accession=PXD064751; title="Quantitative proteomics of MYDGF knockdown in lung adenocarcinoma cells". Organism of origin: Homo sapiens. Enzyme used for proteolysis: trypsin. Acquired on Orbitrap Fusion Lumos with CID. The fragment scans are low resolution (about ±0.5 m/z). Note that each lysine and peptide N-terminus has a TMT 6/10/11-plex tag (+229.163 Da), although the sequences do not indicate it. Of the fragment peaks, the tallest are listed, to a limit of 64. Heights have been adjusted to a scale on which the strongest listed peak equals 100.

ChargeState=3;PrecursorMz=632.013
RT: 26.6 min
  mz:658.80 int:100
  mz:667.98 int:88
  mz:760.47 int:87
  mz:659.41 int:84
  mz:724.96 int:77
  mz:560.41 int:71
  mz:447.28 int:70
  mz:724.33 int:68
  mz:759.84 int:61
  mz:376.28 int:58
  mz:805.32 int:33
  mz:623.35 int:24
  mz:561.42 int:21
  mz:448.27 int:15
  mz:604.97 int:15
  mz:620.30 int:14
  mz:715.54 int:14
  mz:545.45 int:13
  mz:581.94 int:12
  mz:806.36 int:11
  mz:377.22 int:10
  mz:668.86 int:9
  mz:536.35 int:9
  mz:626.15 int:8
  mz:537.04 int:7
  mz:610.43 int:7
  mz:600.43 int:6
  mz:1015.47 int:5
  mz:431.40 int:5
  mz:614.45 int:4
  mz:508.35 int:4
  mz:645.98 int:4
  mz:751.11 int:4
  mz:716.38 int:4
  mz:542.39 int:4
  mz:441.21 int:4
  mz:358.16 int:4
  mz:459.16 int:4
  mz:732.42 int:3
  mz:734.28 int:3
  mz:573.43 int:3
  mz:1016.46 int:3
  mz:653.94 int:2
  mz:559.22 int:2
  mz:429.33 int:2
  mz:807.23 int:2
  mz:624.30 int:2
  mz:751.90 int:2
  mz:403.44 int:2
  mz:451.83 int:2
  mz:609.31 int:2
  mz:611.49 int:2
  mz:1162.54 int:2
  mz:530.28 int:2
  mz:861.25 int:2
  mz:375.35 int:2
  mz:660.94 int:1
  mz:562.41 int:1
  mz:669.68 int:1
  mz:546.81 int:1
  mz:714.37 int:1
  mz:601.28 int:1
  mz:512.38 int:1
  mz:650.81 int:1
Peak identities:
y1	376.28
y2	447.28
y3	560.41
y5	732.42
y8(2+)	545.45
b3	620.30
b4	734.28
b5	805.32
b7	1015.47
b7(2+)	508.35
b8	1162.54
b8(2+)	581.94
b10(2+)	667.98
b11(2+)	724.33
y2-18	429.33
y3-18	542.39
y4-17	614.45
y6-18(2+)	431.40
y8-18(2+)	536.35
b9-18(2+)	623.35
b10-18(2+)	658.80
b11-18(2+) or y5-17	715.54
b12(2+) or y12(2+)	759.84
y2 M+1	448.27
y3 M+1	561.42
b5 M+1	806.36
b7 M+1	1016.46
Peptide: M(ox)QDNAPLM(ox)TALAK
Confidence in the match: 0.99
Chemical formula: C75[13C]8H142N18[15N]2O25S2; Calculated monoisotopic mass: 1893.0106 Da; Share of listed intensity explained: 66%; Cleavages seen: 8 of 12; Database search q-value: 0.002; Protein: Signal recognition particle receptor subunit alpha (SRPRA, P08240); Location: 525-537; Neutral mass: 1893.017 Da; Order taken from the database: M1-D3, P6-L7, T9-A10